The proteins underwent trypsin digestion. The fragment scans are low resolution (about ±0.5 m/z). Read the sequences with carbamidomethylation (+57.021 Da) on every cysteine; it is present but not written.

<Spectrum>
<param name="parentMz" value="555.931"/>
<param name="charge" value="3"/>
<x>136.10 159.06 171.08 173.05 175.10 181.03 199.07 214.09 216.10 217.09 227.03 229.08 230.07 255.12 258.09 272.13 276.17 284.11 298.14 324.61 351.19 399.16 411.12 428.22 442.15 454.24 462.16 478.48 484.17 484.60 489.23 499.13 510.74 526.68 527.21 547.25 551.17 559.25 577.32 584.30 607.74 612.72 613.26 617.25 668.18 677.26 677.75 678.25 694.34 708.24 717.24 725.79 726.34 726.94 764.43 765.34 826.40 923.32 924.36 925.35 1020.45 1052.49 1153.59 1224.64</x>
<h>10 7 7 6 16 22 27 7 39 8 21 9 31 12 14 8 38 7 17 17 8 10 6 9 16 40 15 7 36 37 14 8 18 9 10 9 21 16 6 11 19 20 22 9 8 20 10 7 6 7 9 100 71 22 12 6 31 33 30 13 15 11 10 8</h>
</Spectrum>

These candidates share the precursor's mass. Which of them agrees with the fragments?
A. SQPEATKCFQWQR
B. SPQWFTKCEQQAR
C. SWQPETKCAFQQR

The answer is SQPEATKCFQWQR, option A. Matched b and y ions: 15 for A, 6 for B and 4 for C.

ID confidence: 99%
Assigned peaks: Imm-W at 159.06; y1 at 175.10; b2-NH3 at 199.07; b2 at 216.10; b4 at 442.15; y11³⁺ at 484.60; y3 at 489.23; y7²⁺ at 526.68; y8²⁺ at 577.32; y9²⁺ at 613.26; y4 at 617.25; y10²⁺ at 677.26; y11²⁺ at 725.79; y5 at 764.43; y5 iso1 at 765.34; y7 at 1052.49; y8 at 1153.59; y9 at 1224.64